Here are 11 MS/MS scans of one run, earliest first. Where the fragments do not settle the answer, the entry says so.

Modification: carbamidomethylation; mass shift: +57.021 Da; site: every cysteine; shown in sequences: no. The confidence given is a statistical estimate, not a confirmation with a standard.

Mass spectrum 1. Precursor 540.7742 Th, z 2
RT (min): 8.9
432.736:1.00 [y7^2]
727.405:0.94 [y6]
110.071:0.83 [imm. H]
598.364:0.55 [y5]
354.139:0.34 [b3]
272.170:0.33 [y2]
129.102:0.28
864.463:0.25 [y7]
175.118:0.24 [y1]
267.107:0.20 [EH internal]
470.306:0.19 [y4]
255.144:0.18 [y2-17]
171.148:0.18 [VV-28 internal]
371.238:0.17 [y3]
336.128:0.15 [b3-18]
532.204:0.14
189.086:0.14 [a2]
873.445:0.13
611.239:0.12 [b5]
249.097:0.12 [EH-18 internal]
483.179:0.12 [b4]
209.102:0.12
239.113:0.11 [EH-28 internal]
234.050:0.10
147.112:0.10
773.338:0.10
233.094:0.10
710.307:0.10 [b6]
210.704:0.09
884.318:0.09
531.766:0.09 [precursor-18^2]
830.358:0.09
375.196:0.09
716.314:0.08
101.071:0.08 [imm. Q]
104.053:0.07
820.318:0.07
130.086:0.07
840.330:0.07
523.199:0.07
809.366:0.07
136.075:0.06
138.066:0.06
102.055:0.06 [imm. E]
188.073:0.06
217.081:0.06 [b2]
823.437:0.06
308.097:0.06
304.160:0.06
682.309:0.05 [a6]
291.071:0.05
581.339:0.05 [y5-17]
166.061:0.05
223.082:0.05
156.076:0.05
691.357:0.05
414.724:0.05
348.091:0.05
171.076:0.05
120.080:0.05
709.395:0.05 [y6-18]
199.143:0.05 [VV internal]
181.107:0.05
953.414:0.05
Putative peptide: SEHEQVVPR, probability 99%

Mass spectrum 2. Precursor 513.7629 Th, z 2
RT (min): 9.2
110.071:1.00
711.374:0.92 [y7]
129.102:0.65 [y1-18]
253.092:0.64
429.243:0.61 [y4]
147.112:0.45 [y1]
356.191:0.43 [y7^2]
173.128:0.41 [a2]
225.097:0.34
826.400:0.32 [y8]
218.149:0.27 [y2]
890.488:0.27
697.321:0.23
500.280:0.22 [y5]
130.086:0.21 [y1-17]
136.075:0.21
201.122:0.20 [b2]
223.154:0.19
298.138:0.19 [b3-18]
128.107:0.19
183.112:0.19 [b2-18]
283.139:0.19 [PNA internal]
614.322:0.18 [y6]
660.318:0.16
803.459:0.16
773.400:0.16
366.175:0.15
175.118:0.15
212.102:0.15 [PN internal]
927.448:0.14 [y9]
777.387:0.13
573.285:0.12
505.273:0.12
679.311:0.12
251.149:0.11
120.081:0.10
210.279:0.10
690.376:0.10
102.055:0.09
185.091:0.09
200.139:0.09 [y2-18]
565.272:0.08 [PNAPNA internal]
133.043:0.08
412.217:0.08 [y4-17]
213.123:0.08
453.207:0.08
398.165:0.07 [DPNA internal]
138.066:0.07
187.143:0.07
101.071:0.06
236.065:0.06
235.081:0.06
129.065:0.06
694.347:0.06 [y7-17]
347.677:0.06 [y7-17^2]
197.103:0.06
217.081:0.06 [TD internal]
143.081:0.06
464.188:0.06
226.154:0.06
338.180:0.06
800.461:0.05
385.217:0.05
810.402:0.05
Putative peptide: VTDPNAPNAK, probability 99%

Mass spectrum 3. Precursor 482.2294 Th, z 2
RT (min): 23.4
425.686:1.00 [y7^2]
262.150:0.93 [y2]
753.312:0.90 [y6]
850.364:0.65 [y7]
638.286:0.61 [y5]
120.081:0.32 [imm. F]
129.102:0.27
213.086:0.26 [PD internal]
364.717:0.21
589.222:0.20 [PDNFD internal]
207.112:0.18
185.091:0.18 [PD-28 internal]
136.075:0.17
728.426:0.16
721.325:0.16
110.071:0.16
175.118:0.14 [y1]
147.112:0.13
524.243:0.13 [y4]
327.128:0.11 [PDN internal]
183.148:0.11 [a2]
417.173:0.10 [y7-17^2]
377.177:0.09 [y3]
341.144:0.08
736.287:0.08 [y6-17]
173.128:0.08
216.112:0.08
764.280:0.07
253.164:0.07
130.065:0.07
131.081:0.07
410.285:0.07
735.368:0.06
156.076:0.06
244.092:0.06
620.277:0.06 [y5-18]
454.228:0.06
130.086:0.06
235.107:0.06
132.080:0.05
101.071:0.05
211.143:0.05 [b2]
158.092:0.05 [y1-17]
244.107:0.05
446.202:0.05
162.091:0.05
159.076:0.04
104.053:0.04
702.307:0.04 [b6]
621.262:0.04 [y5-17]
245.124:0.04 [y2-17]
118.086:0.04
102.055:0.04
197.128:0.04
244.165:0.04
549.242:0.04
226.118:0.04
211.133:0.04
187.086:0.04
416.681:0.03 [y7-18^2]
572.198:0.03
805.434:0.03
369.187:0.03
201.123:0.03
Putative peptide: IPDNFDSR, probability 99%

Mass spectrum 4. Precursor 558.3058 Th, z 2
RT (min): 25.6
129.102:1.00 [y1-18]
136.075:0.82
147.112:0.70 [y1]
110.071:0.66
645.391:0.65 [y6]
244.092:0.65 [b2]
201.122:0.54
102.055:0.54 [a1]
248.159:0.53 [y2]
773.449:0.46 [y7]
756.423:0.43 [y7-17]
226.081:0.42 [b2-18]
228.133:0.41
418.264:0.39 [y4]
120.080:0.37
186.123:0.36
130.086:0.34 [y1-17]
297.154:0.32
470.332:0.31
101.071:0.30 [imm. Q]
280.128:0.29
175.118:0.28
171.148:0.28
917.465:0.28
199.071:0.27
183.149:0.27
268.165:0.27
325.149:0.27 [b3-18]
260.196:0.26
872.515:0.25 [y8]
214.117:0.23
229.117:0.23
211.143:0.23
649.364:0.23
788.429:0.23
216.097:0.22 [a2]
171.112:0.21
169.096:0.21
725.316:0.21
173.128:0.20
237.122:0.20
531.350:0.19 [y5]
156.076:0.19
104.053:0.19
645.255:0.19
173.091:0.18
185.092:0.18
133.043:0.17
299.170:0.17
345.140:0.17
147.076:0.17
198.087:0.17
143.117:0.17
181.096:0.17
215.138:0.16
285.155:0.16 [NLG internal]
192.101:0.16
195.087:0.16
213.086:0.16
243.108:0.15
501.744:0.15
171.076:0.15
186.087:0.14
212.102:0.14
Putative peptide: ENVQNLGITK, probability 99%

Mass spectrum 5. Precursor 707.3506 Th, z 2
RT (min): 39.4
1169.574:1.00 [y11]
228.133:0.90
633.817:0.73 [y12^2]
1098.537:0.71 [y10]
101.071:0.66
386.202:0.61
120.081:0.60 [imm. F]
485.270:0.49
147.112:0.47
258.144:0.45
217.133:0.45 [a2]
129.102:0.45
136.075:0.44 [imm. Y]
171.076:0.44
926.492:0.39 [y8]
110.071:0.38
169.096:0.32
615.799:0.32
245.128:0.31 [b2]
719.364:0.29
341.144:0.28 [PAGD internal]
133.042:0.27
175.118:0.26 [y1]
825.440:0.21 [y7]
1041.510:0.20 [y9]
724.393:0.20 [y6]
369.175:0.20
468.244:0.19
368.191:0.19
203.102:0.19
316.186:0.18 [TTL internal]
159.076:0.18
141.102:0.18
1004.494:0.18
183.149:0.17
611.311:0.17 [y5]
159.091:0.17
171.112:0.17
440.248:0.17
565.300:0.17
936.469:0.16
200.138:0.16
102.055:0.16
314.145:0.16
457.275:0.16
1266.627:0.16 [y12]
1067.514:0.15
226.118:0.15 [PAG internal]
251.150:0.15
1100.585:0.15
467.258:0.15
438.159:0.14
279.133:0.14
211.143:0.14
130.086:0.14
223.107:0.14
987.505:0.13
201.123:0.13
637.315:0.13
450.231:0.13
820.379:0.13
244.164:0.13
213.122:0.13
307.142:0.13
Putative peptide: FPAGDTTLTYTAR, probability 99%

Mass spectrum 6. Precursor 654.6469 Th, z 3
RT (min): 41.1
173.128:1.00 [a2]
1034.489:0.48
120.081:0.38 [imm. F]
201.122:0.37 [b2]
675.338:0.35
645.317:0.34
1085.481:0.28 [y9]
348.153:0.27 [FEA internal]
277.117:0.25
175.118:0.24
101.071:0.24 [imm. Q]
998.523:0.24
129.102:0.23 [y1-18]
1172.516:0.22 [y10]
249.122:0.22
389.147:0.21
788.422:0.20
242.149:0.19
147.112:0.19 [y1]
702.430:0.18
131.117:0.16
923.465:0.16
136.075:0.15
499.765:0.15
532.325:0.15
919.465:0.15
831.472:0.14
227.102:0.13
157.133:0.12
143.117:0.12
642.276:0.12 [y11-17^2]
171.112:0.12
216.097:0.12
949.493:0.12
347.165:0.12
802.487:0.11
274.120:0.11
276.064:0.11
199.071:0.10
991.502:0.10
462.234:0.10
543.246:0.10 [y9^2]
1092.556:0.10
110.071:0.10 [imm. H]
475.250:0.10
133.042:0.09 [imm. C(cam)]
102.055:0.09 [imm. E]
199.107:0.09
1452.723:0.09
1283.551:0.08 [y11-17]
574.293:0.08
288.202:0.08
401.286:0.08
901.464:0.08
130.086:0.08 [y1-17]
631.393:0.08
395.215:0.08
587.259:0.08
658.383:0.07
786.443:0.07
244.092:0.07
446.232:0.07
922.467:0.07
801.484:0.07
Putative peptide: TVFEALQSPACHENMVK isolated at M+1, probability 85%; alternatively none of these, probability 15%

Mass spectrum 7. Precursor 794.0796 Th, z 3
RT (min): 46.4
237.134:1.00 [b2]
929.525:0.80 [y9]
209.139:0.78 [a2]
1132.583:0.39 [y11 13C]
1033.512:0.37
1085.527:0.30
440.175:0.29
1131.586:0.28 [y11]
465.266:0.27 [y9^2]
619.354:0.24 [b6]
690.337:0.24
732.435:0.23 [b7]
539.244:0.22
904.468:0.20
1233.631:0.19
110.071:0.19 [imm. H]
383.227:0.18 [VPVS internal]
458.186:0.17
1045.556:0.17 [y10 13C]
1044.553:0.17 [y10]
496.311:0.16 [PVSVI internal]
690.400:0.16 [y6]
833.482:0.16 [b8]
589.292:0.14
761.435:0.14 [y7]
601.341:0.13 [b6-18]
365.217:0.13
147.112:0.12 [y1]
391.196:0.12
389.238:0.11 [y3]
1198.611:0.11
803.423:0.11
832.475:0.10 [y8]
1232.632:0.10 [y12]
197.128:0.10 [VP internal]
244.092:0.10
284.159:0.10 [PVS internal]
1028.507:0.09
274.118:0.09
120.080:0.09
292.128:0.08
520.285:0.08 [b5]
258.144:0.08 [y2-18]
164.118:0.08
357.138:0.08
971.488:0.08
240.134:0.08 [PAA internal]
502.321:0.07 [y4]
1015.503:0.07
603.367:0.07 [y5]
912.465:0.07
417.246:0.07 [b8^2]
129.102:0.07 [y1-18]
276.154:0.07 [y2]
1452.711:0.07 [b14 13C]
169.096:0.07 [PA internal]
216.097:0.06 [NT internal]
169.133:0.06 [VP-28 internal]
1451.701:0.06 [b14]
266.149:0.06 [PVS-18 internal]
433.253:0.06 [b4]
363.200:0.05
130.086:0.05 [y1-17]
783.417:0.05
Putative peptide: HVPVSVITSNNTSDPAASTLLEK, probability 99%

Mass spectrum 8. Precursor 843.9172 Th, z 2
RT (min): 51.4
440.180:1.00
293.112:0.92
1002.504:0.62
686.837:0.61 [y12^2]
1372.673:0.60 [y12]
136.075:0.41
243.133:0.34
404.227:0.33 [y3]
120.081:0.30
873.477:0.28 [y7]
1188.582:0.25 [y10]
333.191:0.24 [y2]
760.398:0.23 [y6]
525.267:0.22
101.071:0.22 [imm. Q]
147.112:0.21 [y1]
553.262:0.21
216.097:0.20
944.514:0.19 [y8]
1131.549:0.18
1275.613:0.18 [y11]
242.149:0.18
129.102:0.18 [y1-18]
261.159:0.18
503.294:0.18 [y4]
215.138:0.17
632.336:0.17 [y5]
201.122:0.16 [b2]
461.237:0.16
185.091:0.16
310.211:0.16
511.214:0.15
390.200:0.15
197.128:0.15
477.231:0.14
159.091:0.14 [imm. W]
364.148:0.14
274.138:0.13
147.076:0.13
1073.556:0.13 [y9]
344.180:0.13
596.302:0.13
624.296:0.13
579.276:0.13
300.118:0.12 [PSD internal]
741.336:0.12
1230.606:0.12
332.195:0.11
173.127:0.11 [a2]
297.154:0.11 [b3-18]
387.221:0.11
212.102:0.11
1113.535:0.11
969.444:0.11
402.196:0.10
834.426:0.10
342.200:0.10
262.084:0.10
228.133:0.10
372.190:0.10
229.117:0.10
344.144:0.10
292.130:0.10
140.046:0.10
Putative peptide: ISNPSDEALQEVAWK, probability 99%

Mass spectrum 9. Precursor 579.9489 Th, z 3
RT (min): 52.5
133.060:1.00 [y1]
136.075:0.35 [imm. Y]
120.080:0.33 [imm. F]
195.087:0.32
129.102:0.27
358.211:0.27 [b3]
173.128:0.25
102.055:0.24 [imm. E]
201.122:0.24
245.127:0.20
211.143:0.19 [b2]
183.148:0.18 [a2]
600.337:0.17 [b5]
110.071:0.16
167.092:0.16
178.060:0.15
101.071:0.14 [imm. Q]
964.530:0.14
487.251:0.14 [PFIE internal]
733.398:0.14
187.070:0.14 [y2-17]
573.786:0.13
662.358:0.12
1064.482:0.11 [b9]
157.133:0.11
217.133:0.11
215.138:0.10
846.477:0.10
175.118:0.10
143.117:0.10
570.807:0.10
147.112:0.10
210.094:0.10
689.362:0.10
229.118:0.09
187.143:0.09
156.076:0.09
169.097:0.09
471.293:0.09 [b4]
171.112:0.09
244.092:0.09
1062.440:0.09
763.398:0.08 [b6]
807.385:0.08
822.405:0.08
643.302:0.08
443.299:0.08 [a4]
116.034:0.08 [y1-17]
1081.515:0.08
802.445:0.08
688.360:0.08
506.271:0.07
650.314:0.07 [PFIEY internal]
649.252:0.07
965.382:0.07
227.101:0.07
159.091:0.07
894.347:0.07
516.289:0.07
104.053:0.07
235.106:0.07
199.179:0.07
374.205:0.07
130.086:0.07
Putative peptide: LPFIEYEGDKVQDAN, probability 99%

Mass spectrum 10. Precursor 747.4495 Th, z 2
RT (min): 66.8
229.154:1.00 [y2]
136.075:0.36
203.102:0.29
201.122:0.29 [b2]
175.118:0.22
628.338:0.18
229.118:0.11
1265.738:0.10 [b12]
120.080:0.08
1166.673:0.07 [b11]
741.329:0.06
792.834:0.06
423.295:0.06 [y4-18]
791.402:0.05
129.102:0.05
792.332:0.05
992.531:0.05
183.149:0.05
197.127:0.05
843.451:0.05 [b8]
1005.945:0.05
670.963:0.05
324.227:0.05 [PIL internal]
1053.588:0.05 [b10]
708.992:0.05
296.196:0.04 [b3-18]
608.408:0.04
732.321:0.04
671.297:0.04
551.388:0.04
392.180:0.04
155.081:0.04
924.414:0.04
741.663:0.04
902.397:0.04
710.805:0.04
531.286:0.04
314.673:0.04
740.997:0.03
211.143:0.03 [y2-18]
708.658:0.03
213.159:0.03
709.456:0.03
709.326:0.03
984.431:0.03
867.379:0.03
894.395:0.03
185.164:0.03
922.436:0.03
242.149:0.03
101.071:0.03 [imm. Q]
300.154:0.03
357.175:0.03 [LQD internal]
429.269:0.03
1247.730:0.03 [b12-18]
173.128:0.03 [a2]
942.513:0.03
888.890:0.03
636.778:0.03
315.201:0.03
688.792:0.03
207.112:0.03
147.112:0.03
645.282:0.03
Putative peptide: LSLQDTGKPILVPL, probability 75%; alternatively none of these, probability 25%

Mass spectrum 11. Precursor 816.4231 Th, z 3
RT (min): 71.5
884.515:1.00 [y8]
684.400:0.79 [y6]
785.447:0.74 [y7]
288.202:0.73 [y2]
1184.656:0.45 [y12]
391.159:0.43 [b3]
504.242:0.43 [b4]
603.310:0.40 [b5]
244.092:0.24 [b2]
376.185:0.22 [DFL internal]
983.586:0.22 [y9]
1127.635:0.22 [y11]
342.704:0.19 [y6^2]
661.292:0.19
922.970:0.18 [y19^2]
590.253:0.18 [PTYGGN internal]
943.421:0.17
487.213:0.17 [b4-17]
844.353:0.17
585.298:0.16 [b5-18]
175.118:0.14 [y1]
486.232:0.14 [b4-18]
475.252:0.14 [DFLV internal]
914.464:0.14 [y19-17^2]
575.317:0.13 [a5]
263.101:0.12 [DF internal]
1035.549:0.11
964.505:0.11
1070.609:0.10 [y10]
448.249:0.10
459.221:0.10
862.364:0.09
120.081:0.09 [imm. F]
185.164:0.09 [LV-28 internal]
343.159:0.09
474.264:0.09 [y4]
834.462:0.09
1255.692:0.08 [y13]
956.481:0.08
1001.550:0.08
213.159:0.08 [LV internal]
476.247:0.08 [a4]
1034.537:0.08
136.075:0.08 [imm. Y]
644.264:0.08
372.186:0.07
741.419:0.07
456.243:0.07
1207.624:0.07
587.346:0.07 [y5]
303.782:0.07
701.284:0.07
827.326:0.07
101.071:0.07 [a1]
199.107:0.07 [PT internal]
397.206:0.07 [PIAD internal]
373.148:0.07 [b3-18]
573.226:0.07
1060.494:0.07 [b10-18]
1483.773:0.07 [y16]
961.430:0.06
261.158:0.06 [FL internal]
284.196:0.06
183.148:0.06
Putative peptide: QDFLVPTYGGNAGGSVVTPIADIR, probability 99%

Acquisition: Source organism: Actinia fragacea. The sample: extract: SDT buffer protein extract, trypsin digest. Proteins were proteolysed with trypsin. MS instrument: Q Exactive HF | fragmentation: HCD.